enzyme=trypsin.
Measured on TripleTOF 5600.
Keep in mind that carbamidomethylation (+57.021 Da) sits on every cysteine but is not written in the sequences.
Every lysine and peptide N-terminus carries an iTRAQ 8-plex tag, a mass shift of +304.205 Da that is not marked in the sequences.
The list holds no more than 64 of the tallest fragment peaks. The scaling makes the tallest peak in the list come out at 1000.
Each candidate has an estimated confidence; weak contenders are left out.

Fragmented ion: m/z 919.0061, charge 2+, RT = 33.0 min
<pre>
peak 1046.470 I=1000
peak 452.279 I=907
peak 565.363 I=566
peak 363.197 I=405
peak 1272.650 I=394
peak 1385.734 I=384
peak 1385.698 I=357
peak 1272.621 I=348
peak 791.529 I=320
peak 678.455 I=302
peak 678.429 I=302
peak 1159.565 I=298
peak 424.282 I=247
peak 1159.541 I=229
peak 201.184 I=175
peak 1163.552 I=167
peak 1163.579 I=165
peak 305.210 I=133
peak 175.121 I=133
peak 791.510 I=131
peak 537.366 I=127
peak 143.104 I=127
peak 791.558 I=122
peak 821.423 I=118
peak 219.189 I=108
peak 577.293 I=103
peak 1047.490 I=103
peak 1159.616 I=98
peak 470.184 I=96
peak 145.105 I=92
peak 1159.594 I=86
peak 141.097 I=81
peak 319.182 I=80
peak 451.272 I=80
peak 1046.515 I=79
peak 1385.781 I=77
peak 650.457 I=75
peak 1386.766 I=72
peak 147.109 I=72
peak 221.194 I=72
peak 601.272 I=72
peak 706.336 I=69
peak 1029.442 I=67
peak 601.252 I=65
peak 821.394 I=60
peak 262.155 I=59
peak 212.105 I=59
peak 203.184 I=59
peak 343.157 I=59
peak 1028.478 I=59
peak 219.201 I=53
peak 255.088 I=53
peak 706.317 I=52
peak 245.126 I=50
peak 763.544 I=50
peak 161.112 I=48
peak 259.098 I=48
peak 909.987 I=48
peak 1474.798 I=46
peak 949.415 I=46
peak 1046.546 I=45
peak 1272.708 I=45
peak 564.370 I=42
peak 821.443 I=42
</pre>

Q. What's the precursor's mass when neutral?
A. The calculation (m/z − 1.00728) × 2 returns 1835.998 Da.

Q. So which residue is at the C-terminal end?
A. Arginine (R).

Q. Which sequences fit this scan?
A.
#1 FIILPNEEVDTSR, confident, 99%

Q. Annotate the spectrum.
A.
y9	1046.470
b1	452.279
b2	565.363
y3	363.197
y11	1272.650
y12	1385.734
b4	791.529
b3	678.455
y10	1159.565
a1	424.282
whole tag	305.210
y1	175.121
a2	537.366
y5	577.293
a3	650.457
y6	706.336
y9-NH3	1029.442
y2	262.155
y9-H2O	1028.478
y2-NH3	245.126
p-H2O++	909.987
b10	1474.798
y8	949.415